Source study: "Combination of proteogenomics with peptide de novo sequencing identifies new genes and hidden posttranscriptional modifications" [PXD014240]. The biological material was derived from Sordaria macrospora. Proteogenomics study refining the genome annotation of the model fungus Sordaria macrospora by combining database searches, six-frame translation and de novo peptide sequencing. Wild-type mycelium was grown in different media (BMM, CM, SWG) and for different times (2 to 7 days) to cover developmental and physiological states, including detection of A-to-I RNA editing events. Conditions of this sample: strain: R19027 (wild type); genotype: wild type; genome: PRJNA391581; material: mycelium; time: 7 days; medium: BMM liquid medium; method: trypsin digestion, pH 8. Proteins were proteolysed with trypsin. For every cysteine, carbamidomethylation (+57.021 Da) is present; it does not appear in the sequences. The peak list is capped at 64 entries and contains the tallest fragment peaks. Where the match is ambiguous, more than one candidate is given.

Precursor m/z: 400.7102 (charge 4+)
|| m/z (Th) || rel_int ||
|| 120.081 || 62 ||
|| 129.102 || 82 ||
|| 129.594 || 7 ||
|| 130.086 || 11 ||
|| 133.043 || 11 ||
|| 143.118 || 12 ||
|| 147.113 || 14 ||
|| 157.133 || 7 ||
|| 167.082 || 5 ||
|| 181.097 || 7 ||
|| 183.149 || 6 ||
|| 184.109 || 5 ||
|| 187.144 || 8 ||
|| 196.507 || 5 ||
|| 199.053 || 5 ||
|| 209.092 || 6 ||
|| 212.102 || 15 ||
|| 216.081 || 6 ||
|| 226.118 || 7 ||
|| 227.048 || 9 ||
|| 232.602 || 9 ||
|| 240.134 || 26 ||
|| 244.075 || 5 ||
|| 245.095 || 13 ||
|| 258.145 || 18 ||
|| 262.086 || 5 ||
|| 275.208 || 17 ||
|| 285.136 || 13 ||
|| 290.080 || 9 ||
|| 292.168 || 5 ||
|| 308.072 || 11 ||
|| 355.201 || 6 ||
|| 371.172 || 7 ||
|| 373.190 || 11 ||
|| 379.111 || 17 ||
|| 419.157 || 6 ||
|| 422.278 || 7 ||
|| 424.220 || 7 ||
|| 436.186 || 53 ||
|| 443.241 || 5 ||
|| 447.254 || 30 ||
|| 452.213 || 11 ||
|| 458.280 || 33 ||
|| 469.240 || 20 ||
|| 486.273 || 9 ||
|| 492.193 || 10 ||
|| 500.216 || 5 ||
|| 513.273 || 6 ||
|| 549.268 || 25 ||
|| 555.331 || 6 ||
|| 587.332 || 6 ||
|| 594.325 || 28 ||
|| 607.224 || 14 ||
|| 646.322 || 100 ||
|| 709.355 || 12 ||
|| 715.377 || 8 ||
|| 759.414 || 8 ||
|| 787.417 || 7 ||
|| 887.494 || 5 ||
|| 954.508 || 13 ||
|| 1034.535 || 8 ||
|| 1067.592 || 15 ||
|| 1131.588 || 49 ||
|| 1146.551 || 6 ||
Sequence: KEPNPM[+15.9949]KIPLCEK
Confidence: confident
Alternatives: none
PTMs: oxidation on M6
Formula: C69H118N18O21S2
Precursor mass error: -2.7 ppm
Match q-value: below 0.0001
From protein: Valine--tRNA ligase, mitochondrial (SMACR_05409, A0A8S8ZMW2)
Residues: 479-491
Organism: Sordaria macrospora
Stretches of unproven order: K1-E2, K7-I8, C11-E12
Identified fragments:
129.102: y1-H2O+
130.086: y1-NH3+
133.043: C(cam) immonium
147.113: y1+
226.118: b4-H2O++
240.134: b2-H2O+
258.145: b2+
355.201: b3+
371.172: int(PLC)
373.190: int(PM[+15.9949]K)
419.157: y3-NH3+
436.186: y3+
452.213: b4-NH3+
469.240: b4+
486.273: int(PM[+15.9949]KI)
500.216: int(PLCE)
549.268: y4+
646.322: y5+
887.494: y7+
954.508: b8+
1034.535: y8+
1067.592: y9-CH4SO+
1131.588: y9+
Further peaks fit a co-eluting peptide: CM[+15.9949]AIDFGDKK, charge 3, m/z 400.85; its peaks: y2+ 275.208, b2+ 308.072, b3+ 379.111, y4+ 447.254, b4+ 492.193, y5+ 594.325, b5+ 607.224, y6+ 709.355